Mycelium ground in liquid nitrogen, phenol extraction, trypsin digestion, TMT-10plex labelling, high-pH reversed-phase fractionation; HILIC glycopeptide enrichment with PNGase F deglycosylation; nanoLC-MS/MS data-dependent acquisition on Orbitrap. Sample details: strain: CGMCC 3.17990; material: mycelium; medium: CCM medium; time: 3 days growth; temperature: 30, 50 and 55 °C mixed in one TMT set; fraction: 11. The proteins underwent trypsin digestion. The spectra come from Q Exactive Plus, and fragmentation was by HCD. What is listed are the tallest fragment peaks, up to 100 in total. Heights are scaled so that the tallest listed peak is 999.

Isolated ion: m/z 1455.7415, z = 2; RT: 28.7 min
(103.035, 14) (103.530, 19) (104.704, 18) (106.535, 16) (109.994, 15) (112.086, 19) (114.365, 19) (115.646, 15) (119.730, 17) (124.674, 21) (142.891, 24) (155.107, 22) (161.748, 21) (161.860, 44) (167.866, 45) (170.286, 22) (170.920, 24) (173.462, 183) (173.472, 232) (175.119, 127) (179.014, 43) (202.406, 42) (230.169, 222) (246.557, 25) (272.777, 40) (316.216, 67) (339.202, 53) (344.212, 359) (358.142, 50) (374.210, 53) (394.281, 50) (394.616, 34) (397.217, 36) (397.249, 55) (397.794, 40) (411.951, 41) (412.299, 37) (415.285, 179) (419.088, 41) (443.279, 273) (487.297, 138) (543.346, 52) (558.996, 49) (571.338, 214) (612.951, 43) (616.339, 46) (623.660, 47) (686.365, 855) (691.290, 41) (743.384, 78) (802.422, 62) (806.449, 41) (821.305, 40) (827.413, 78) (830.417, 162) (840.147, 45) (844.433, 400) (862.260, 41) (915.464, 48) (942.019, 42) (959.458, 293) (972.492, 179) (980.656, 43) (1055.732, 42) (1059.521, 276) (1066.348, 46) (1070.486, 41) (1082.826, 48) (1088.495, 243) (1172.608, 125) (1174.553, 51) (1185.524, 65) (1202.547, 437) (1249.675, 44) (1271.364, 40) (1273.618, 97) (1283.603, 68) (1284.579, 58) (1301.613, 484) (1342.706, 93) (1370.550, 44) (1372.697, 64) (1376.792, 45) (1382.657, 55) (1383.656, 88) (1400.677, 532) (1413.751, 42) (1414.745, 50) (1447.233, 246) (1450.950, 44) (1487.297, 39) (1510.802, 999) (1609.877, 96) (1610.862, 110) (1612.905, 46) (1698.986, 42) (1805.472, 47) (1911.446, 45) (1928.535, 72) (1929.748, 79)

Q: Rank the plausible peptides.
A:
1. [TMT6plex]-NVQDGSEENVVPAGLISGAPMELQAR, very strong, 99%

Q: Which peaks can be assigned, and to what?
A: {"immonium R-NH3": 112.086, "y(1)": 175.119, "tag ion": 230.169, "a(1)": 316.216, "internal-PAGL": 339.202, "b(1)": 344.212, "internal-PME": 358.142, "y(3)": 374.210, "a(2)": 415.285, "b(2)": 443.279, "y(4)": 487.297, "a(3)": 543.346, "b(3)": 571.338, "y(5)": 616.339, "b(4)": 686.365, "b(5)": 743.384, "a(6)": 802.422, "y(7)-NH3": 827.413, "b(6)": 830.417, "y(7)": 844.433, "y(8)": 915.464, "b(7)": 959.458, "y(9)": 972.492, "y(10)": 1059.521, "b(8)-H2O": 1070.486, "b(8)": 1088.495, "y(11)": 1172.608, "a(9)": 1174.553, "b(9)-NH3": 1185.524, "b(9)": 1202.547, "a(10)": 1273.618, "b(10)-H2O": 1283.603, "b(10)-NH3": 1284.579, "b(10)": 1301.613, "y(13)": 1342.706, "b(11)-H2O": 1382.657, "b(11)-NH3": 1383.656, "b(11)": 1400.677, "y(14)": 1413.751, "y(14)+i": 1414.745, "p-NH3(2+)": 1447.233, "y(15)": 1510.802, "y(16)": 1609.877}

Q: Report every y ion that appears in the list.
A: y1, y3, y4, y5, y7, y8, y9, y10, y11, y13, y14, y15 and y16.

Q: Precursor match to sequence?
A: The calculated m/z equals 1455.7451; accordingly, the error equals -2.4 ppm.